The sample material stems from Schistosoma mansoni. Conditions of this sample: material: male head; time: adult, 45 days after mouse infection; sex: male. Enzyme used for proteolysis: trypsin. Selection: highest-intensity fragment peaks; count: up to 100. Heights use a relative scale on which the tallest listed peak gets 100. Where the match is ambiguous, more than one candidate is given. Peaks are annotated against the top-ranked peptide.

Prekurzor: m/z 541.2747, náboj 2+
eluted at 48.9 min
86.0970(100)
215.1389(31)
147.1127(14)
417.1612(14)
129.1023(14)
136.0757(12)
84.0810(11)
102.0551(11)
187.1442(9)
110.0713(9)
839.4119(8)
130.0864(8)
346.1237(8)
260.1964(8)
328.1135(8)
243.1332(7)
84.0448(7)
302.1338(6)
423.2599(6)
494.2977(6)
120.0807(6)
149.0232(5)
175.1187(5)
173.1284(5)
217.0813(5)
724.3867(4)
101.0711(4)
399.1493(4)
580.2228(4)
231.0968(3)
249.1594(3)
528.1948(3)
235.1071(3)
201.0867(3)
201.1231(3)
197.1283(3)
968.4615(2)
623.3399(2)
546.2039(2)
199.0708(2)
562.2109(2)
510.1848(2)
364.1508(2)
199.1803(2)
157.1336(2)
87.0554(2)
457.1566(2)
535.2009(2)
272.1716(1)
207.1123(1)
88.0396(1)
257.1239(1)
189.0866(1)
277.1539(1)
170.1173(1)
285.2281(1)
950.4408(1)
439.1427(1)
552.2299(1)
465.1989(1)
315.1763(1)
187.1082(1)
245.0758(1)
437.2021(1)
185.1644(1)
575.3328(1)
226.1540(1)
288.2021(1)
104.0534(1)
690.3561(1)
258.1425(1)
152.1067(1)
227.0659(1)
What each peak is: 147.1127 (y1+) | 260.1964 (y2+) | 423.2599 (y3+) | 494.2977 (y4+) | 623.3399 (y5+) | 724.3867 (y6+) | 839.4119 (y7+) | 968.4615 (y8+) | 243.1332 (b2+) | 129.1023 (y1-H2O+) | 130.0864 (y1-NH3+) | 950.4408 (y8-H2O+) | 215.1389 (a2+) | 189.0866 (int DT-CO) | 199.0708 (int DT-H2O) | 201.0867 (int EA) | 207.1123 (int AY-CO) | 217.0813 (int DT) | 227.0659 (int ED-H2O) | 231.0968 (int TE) | 235.1071 (int AY) | 245.0758 (int ED) | 249.1594 (int YI-CO) | 277.1539 (int YI) | 302.1338 (int TEA) | 328.1135 (int EDT-H2O) | 346.1237 (int EDT) | 364.1508 (int EAY) | 417.1612 (int DTEA) | 465.1989 (int TEAY) | 84.0448 (immonium E-H2O) | 84.0810 (immonium K-NH3) | 86.0970 (immonium L/I) | 88.0396 (immonium D) | 102.0551 (immonium E) | 136.0757 (immonium Y)
Best candidate: LEDTEAYIK, probability 0.99
Mods: none
Calculated mass: 1080.5339 Da
Share of listed intensity explained: 77%